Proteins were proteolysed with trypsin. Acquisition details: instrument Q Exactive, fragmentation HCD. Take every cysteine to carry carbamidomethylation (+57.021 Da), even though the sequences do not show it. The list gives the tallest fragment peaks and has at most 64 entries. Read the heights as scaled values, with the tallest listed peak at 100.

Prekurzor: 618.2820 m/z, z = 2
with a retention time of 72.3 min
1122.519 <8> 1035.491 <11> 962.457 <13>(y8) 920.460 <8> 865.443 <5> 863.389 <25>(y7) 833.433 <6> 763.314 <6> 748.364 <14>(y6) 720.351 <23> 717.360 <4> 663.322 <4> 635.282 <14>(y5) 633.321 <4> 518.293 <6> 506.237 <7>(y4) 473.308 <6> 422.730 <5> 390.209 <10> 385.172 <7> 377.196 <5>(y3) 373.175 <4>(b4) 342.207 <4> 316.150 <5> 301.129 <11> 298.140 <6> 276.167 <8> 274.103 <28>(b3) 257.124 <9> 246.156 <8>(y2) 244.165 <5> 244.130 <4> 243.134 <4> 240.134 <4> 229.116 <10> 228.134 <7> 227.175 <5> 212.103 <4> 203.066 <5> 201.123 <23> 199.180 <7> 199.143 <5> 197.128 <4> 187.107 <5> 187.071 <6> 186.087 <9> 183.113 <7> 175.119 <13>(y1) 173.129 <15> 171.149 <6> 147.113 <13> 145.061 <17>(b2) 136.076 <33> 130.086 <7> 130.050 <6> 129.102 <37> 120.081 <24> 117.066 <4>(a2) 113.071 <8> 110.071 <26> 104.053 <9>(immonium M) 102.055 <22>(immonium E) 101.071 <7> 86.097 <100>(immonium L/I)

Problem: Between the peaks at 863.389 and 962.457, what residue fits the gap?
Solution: With a residue mass of 99.068, valine (V) matches the gap of 99.068.

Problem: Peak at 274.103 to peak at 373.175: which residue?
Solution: That is a gap of 99.072, so it matches valine (V) (residue mass 99.068).

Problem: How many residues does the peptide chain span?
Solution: The peptide has 11 residues.

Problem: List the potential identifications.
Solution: SGEVDLEEMAR
Probability correct: 0.99
Likely co-fragmented peptide: LSDSLSDLETR, charge 2, m/z 618.31; its peaks: b2 201.123, y2 276.167, b3 316.150, y4 518.293, y5 633.321, y6 720.351, y7 833.433, y9 1035.491, y10 1122.519